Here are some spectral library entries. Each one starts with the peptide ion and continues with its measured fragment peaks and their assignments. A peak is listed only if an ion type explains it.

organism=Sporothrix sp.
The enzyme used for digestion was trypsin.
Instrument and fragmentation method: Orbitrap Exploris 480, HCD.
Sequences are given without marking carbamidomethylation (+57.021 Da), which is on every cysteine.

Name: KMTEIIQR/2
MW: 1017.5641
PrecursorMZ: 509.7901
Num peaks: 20
158.093 2 y1-NH3
175.119 23 y1
231.097 3 int. TE
242.129 2 b2-H2O
243.114 6 b2-NH3
260.142 11 b2
286.152 6 y2-NH3
303.178 5 y2
361.189 2 b3
362.139 3 int. MTE
399.235 3 y3-NH3
416.262 10 y3
475.220 5 int. MTEI
500.781 5 precursor-H2O(2+)
529.347 18 y4
640.377 2 y5-H2O
658.387 22 y5
759.435 100 y6
872.460 7 y7-H2O
890.477 79 y7
Match confidence: confident, 99%

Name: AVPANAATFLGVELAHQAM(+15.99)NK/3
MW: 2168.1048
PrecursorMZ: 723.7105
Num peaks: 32
120.081 62 immonium F
129.102 43 y1-H2O
143.118 93 a2
147.113 21 y1
171.113 30 b2
244.130 34 y2-NH3
257.124 20 int. ANA
261.156 19 y2
268.166 21 b3
283.140 69 int. PAN
339.203 100 b4
354.178 40 int. PANA
408.188 27 y3
425.214 19 int. PANAA
479.228 15 y4
607.296 35 y5
655.326 14 y12-NH3(2+)
663.845 19 y12(2+)
667.011 18 y19(3+)
737.382 15 y13(2+)
744.345 35 y6
787.906 33 y14(2+)
815.388 40 y7
823.426 21 y15(2+)
843.438 16 b9
915.957 18 y17(2+)
928.461 17 y8
951.481 19 y18(2+)
1057.505 32 y9
1149.599 24 y11-CH4SO
1213.605 56 y11
1326.694 17 y12
Match confidence: confident, 99%

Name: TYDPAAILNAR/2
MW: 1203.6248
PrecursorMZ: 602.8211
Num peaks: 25
136.076 100 immonium Y
141.102 6 int. PA-CO
143.081 4 int. AA
157.134 7 int. AI-CO
169.097 8 int. PA
175.119 11 y1
185.092 3 int. DP-CO
185.128 4 int. AI
213.087 3 int. DP
237.123 56 a2
240.134 6 int. PAA
265.118 10 b2
279.098 5 int. YD
284.124 5 int. DPA
353.219 3 int. PAAI
355.160 4 int. DPAA
360.198 4 y3
380.145 7 b3
413.251 9 y8(2+)
473.284 12 y4
586.368 12 y5
657.404 20 y6
728.442 14 y7
825.494 58 y8
940.523 22 y9
Match confidence: confident, 99%